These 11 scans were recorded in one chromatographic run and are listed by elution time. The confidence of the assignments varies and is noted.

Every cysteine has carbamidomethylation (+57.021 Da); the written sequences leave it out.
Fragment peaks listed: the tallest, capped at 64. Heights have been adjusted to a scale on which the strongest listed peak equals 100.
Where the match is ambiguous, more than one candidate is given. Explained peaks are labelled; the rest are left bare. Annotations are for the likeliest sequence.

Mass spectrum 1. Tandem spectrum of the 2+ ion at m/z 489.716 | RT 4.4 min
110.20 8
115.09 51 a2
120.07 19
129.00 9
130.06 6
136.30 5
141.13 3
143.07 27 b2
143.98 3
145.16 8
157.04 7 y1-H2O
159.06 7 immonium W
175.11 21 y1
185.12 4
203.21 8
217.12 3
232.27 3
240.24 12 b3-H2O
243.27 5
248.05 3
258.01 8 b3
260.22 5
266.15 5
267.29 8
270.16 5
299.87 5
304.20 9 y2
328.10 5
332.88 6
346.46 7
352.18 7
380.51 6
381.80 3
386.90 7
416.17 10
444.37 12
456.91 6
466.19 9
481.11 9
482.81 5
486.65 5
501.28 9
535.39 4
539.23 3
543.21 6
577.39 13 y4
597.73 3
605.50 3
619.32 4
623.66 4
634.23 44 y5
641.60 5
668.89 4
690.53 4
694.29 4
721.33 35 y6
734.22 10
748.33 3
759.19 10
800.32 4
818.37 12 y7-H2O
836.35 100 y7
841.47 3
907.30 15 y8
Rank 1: AADSGSWER (confident, 99%)
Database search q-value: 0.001
Measured neutral mass: 977.417 Da

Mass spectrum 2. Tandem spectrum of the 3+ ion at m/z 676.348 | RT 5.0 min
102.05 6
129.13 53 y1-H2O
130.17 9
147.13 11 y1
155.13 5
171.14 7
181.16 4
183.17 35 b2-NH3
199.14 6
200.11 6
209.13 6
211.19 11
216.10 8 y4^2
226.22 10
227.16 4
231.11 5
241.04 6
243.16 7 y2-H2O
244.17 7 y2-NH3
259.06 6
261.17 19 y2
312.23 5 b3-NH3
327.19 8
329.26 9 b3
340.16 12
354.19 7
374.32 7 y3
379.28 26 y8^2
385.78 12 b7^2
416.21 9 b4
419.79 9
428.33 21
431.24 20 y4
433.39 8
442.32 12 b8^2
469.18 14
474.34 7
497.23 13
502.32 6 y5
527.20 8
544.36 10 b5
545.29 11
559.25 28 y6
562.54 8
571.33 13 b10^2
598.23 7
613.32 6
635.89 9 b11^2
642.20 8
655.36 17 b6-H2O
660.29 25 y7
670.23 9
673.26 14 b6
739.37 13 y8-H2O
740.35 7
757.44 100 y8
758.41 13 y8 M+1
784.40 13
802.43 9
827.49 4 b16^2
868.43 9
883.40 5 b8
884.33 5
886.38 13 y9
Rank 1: KAESKEPIEEEPTGAGLNK (confident, 99%)
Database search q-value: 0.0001
Measured neutral mass: 2026.022 Da

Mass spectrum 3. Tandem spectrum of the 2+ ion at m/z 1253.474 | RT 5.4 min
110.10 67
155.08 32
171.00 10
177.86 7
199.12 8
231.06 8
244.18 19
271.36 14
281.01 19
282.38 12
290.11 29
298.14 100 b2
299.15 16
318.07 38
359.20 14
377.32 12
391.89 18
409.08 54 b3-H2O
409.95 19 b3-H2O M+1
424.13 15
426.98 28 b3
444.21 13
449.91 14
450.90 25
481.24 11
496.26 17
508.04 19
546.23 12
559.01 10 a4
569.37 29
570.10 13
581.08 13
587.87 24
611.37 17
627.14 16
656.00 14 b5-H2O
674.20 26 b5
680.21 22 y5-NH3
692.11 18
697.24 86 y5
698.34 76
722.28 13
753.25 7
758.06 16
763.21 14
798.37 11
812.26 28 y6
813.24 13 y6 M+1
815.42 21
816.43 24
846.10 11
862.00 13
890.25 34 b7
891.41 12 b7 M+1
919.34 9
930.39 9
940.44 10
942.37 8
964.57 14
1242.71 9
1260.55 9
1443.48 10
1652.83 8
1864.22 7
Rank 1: HCECSTDEVNSEDMDAYCRK (probable, 90%)
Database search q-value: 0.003
Measured neutral mass: 2504.933 Da

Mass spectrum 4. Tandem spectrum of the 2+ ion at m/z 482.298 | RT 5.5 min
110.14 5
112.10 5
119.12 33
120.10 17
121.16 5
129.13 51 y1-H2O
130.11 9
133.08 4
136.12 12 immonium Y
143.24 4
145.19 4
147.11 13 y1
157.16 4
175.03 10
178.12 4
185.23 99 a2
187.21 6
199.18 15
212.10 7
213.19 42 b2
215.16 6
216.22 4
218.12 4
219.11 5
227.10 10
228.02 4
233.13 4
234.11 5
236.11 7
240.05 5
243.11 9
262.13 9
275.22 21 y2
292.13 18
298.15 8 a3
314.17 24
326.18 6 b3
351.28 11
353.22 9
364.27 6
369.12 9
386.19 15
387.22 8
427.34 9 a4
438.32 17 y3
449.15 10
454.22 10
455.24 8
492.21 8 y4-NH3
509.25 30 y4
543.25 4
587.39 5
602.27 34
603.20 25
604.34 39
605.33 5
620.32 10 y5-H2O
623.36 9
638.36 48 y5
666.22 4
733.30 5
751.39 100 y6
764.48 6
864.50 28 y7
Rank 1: VLIEAYKK (confident, 99%)
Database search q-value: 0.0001
Measured neutral mass: 962.581 Da

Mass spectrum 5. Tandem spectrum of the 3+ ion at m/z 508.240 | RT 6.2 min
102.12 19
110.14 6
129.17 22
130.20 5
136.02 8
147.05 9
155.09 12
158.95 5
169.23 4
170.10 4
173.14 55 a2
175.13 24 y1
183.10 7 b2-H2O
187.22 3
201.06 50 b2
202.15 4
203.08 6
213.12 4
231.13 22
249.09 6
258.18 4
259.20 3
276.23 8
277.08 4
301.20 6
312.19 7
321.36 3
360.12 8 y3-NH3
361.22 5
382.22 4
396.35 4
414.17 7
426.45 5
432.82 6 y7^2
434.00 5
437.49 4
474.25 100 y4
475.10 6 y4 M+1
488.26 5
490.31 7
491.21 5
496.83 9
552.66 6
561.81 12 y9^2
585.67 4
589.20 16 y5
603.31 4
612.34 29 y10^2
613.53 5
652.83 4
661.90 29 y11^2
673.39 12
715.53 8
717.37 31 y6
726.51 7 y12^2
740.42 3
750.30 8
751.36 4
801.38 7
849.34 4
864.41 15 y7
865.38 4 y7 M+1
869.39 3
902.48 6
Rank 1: AEVTEEFKDPSDR (confident, 99%)
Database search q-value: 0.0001
Measured neutral mass: 1521.698 Da

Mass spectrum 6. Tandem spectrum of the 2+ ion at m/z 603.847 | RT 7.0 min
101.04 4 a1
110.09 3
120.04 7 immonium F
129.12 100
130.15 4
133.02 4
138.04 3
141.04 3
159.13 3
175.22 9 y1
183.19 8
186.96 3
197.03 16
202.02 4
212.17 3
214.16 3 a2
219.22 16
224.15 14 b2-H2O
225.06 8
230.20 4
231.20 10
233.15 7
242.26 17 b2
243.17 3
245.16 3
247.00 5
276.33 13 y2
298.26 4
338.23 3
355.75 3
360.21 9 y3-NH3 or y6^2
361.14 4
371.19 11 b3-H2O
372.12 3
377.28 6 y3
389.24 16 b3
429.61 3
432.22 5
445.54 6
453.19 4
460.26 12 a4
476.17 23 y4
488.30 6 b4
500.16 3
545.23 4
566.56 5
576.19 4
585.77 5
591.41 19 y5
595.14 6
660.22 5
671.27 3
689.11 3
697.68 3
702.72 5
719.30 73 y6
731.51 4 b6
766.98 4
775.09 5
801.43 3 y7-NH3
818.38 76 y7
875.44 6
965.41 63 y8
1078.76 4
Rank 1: KLFVQDVTTR (confident, 99%)
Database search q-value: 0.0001
Measured neutral mass: 1205.679 Da

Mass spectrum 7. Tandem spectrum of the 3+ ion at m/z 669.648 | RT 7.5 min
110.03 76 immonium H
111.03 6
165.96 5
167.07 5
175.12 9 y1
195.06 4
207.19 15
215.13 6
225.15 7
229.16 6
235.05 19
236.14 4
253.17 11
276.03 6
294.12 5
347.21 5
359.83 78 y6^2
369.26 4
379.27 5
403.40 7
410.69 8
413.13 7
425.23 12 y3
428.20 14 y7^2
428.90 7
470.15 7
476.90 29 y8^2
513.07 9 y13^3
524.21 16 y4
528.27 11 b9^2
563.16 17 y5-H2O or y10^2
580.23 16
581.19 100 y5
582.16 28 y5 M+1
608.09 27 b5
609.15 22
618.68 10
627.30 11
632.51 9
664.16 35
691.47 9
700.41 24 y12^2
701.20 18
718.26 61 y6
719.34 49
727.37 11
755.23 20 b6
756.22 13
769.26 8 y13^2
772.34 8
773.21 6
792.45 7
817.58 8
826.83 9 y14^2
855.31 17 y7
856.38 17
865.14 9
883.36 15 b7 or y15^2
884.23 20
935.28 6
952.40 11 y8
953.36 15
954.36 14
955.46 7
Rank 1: (-17.03)-QMLDHFQATPHHGVYSR (confident, 99%)
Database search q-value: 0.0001
Measured neutral mass: 2005.922 Da

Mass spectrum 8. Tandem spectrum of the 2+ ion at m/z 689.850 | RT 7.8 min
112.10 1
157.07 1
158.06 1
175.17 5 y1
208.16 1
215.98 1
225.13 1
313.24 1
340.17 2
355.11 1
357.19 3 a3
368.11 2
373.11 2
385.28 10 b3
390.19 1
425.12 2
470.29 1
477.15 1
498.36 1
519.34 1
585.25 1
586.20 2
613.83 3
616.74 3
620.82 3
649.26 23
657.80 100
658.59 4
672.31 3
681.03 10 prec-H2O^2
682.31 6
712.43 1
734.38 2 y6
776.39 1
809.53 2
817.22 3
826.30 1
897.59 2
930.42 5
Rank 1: RLDLM(+15.99)MNVNTR (possible, 50%); or RLDLMM(+15.99)NVNTR (unlikely, 35%)
The fragments leave the site open.
Measured neutral mass: 1377.685 Da

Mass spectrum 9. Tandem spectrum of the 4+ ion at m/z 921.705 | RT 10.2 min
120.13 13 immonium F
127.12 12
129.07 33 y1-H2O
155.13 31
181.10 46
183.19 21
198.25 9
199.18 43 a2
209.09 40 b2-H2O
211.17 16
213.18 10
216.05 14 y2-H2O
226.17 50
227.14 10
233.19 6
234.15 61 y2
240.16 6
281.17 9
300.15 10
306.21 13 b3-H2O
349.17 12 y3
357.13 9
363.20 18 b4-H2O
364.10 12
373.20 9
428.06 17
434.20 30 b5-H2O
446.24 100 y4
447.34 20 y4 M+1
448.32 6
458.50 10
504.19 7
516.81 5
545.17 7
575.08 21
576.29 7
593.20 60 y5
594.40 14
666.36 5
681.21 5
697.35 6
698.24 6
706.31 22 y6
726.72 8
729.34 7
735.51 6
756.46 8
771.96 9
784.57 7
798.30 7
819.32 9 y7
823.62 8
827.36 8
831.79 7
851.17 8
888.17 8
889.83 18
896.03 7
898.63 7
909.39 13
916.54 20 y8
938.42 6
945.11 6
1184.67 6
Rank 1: EPPGAMTSTTSQKPGSNQGRPDGSLGGTAPLIFPDSK (probable, 90%)
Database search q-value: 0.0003
Measured neutral mass: 3682.791 Da

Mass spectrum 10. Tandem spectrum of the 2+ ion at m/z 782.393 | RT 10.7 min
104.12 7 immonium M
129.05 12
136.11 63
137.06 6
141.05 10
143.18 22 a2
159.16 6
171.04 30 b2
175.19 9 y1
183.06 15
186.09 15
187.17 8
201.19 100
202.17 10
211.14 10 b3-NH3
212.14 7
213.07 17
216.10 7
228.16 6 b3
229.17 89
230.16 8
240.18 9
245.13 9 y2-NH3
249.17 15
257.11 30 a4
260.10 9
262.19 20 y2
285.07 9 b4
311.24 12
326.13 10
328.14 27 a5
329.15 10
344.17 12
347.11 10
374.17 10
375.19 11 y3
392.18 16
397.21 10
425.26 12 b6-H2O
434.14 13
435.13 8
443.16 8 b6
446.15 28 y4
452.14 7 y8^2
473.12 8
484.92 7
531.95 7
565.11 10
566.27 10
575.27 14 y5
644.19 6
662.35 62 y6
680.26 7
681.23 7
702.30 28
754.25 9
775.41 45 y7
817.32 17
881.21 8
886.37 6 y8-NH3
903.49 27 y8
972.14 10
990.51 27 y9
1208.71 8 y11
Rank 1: VAGGASMSQISEALSR (confident, 99%)
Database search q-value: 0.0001
Measured neutral mass: 1562.771 Da

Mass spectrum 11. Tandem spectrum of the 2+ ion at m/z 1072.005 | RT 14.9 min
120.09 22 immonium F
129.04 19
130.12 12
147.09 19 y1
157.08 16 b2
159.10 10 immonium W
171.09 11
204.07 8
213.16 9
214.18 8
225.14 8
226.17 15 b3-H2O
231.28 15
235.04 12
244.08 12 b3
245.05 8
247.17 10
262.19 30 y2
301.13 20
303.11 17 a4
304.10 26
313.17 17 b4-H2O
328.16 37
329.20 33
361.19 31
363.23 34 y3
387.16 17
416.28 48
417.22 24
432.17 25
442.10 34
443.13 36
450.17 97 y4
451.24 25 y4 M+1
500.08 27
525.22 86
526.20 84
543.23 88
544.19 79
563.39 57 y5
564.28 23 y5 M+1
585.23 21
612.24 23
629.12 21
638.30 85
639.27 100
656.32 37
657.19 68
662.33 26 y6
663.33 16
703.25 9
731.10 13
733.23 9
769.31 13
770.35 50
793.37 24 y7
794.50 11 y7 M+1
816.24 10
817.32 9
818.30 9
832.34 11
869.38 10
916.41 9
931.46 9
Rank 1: VGSSFGLTWDANDMVISTDK (probable, 90%)
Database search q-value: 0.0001
Measured neutral mass: 2141.995 Da

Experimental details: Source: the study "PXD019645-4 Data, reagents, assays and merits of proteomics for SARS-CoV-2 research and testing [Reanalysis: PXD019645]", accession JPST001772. Cell lysates digested, fractionated, analysed by LC-MS/MS on an Orbitrap Fusion Lumos. For digestion, trypsin was used. Spectra from Orbitrap Fusion Lumos. The fragment scans are low resolution (about ±0.5 m/z).